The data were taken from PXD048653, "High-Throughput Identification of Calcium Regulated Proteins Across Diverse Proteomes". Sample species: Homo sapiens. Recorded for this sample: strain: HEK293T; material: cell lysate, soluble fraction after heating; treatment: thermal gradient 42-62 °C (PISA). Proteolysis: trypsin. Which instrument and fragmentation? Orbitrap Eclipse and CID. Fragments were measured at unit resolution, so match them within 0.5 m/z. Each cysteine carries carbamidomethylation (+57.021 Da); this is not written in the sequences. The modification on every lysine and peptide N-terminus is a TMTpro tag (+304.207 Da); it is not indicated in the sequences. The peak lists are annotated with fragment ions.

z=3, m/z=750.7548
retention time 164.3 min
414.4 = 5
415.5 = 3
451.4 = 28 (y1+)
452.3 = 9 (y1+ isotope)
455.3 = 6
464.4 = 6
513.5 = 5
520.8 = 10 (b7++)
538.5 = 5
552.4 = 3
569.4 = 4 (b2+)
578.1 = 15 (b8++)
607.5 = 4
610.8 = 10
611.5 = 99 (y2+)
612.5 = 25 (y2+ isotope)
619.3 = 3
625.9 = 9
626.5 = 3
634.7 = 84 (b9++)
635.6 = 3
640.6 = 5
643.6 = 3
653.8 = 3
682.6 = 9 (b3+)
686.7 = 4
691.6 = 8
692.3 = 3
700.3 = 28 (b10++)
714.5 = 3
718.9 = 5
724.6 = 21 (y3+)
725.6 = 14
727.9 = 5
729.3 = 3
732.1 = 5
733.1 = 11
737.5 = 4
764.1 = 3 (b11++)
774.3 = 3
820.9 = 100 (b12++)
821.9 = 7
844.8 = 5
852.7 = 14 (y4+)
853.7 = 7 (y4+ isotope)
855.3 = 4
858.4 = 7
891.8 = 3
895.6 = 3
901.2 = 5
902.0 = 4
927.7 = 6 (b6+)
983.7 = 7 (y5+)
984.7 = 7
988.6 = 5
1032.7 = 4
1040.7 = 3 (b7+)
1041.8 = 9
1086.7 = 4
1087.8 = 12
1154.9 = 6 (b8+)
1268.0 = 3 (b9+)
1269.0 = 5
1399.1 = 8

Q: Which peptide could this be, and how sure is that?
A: YTISSALNLMQICK (confident, 99%)